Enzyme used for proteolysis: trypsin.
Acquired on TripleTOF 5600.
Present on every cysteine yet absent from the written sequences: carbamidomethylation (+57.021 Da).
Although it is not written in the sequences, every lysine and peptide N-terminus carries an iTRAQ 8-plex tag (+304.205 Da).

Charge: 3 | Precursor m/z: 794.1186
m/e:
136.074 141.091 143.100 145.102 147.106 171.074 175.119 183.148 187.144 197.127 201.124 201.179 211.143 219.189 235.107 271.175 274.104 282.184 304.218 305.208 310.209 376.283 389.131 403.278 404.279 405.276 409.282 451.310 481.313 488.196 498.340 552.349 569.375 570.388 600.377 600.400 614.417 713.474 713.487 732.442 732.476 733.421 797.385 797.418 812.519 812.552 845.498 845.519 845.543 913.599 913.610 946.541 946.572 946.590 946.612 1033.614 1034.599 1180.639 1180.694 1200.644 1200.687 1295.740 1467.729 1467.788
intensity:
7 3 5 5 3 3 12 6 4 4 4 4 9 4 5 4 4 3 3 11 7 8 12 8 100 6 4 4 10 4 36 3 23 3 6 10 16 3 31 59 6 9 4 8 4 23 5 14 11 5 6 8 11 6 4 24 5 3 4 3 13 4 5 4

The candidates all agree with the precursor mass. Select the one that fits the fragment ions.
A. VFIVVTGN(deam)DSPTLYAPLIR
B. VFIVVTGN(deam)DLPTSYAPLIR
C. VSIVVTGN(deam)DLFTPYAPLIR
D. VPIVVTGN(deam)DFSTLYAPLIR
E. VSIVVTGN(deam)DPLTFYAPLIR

VPIVVTGN(deam)DFSTLYAPLIR, option D. The counts of b and y ions that match are 7 for A, 5 for B, 5 for C, 15 for D and 5 for E.

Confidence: fairly high, 95%
Peaks accounted for: 136.07: immonium Y, 175.12: y1, 183.15: int PI-CO, 201.12: int VT, 211.14: int PI, 235.11: int FS, 271.18: y2-NH3, 274.10: int TGN(deam), 376.28: a1, 389.13: int TGN(deam)D, 404.28: b1, 409.28: int PIVV, 481.31: y4-NH3, 498.34: y4, 552.35: y5-NH3, 569.38: y5, 614.42: b3, 713.49: b4, 732.44: y6, 812.55: b5, 845.52: y7, 913.60: b6, 946.57: y8, 1033.61: y9, 1180.69: y10, 1200.69: b9, 1467.73: y13